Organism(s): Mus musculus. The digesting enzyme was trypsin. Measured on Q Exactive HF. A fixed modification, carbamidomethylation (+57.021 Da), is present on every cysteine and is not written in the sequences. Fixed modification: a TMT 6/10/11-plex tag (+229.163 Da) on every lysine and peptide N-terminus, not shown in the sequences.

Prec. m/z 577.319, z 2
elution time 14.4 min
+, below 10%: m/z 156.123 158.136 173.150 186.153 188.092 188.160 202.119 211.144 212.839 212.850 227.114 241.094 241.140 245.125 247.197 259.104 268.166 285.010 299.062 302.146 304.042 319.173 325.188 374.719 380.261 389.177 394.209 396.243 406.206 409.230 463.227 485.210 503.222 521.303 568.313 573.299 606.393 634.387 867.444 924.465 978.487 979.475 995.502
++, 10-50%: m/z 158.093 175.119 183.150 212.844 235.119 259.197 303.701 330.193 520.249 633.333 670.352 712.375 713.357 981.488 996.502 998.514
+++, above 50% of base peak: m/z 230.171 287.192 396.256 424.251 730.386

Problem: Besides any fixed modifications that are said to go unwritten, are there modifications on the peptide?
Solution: Negative.

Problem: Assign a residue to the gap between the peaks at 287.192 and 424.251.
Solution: Measured gap 137.059 versus residue mass 137.059: a match to histidine (H).

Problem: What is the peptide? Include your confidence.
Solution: GHPLGGSGSR
Chance of being right: 0.99
Runners-up: -

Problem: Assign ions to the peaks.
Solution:
158.093	y1-NH3
175.119	y1
183.150	internal PL-CO
211.144	internal PL
230.171	cleaved tag
235.119	internal HP
245.125	y2-NH3
259.104	internal GGSG
259.197	a1
268.166	internal PLG
287.192	b1
302.146	y3-NH3
319.173	y3
325.188	internal PLGG
374.719	b6++
389.177	y4-NH3
396.256	a2
406.206	y4
409.230	b7-H2O++
424.251	b2
463.227	y5
503.222	y6-NH3
520.249	y6
521.303	b3
568.313	parent-H2O++
606.393	a4
633.333	y7
634.387	b4
712.375	y8-H2O
713.357	y8-NH3
730.386	y8
867.444	y9